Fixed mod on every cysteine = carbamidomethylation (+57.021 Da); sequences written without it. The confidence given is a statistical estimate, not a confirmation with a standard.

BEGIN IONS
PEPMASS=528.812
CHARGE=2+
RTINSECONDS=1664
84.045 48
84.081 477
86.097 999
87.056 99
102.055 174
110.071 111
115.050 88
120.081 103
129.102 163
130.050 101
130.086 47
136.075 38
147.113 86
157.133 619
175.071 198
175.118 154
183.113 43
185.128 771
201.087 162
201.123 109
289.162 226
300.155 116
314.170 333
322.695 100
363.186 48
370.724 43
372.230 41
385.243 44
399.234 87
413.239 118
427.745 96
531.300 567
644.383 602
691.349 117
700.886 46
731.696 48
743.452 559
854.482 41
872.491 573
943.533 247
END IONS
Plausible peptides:
#1 LAEVIK[GG]NR 99%
Monoisotopic mass: 1055.6087 Da; Intensity explained: 77%; Bond coverage: 7 of 7; Species: Mus musculus; Precursor neutral mass: 1055.609 Da; Residues the ladder does not order: none
What each peak is: Imm-E-H2O = 84.05, Imm-L/I = 86.10, Imm-N = 87.06, Imm-E = 102.06, a2 = 157.13, y1 = 175.12, b2 = 185.13, internal AE = 201.09, y2 = 289.16, internal AEV = 300.16, b3 = 314.17, y4++ = 322.70, y5++ = 372.23, a4 = 385.24, b4 = 413.24, y6-H2O++ = 427.75, y3 = 531.30, y4 = 644.38, y5 = 743.45, y6-H2O = 854.48, y6 = 872.49, y7 = 943.53

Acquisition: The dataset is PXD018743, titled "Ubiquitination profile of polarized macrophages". Sampled organism(s): Mus musculus. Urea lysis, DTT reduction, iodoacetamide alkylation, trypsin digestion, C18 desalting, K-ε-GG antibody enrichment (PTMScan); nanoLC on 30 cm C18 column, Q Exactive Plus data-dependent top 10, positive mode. Protein digestion was performed with trypsin. The peptide ions were fragmented by HCD.